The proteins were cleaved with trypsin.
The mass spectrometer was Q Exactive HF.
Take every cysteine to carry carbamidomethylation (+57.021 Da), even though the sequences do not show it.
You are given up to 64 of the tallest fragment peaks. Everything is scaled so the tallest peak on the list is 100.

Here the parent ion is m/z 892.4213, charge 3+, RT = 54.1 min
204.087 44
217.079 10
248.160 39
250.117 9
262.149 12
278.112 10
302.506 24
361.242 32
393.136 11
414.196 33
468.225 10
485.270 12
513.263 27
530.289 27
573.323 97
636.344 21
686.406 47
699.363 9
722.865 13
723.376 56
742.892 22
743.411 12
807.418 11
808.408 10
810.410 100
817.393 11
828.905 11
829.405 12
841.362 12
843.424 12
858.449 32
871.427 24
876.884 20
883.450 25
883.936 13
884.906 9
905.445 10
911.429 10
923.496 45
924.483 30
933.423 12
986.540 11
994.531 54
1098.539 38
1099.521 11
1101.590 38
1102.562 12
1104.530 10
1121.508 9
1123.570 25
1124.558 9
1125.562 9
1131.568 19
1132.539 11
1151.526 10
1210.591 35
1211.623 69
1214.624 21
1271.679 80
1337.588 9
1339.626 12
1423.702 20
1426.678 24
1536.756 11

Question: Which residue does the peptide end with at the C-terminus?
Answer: Arginine, written R.

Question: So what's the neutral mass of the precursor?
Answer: Take the m/z, subtract 1.00728, multiply what remains by 3, and you get 2674.242 Da.

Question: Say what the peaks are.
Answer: {"y2": 262.149, "y5": 636.344, "y6": 723.376, "y7": 810.410, "y8": 923.496, "y9": 994.531, "y10": 1123.570, "y11": 1210.591, "y13": 1426.678, "b5": 530.289, "b10": 1121.508, "b15^2+": 841.362, "b16^2+": 876.884, "b17^2+": 933.423, "b5-17": 513.263}

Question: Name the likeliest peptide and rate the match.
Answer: KTKGDPYDESQSESEALSSFNISR (confidence 99%)

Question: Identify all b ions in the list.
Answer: b5, b10, b15, b16 and b17.